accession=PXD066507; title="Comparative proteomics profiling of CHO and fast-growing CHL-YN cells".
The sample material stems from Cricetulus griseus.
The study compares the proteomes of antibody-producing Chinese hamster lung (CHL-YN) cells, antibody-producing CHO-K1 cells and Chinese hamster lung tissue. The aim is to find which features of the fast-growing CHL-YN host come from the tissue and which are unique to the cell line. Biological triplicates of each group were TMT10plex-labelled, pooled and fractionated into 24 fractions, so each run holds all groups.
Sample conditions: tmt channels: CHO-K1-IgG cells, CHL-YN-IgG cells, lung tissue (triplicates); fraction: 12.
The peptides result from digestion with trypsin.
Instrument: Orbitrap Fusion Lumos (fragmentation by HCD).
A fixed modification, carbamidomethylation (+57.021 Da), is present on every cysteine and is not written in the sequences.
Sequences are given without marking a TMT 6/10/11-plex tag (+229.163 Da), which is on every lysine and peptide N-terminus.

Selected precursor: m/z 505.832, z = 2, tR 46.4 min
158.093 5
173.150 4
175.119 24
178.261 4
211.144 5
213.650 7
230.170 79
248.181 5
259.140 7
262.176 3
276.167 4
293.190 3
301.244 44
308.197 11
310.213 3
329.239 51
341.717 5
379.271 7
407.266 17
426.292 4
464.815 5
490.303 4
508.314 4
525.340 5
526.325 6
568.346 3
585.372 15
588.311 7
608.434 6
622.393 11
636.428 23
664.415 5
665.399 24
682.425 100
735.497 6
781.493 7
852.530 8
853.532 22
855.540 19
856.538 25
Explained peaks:
- y1, 175.12
- y2, 276.17
- y5, 585.37
- y5^2+, 293.19
- y6, 682.43
- y6^2+, 341.72
- b1, 329.24
- b2, 426.29
- b4, 636.43
- b5, 735.50
- y1-NH3, 158.09
- y2-NH3, 259.14
- y5-NH3, 568.35
- y6-H2O, 664.42
- y6-NH3, 665.40
- a1, 301.24
- a4, 608.43
- int. PL, 211.14
- int. PPL, 308.20
- int. PLV, 310.21
- int. PPLV, 407.27
- int. PPLVT, 508.31
- intact tag, 230.17
Likeliest peptide: VPPLVTR
Probability correct: 0.99
Mods: only the fixed ones | Elemental formula: C44[13C]4H84N11[15N]O11 | Backbone bonds with an ion: 5 of 6 | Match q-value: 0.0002